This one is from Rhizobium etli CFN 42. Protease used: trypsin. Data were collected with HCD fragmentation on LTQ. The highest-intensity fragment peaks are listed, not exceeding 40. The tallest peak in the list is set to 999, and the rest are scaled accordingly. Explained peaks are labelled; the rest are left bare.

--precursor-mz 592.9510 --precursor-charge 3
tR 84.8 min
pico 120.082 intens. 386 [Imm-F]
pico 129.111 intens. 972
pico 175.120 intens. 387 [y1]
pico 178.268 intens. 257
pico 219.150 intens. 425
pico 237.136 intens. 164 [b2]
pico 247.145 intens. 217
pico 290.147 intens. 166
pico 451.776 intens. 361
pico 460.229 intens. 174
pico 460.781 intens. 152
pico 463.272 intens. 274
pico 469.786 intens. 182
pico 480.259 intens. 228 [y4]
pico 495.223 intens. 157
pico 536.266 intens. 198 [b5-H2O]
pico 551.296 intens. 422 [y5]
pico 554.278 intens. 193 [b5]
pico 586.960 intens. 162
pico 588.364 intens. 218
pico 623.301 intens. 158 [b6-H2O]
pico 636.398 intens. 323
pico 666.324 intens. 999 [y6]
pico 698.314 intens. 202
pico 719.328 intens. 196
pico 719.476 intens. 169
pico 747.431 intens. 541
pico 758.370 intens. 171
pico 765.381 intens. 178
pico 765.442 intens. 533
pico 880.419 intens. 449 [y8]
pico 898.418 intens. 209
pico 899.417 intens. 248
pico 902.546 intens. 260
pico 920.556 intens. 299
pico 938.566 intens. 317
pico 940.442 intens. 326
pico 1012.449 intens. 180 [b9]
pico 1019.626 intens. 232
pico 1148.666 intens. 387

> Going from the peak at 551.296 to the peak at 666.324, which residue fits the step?
A difference of 115.028 is observed; it matches aspartate (D), residue mass 115.027.

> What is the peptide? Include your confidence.
* VHMSVSQQDVDASFAR, high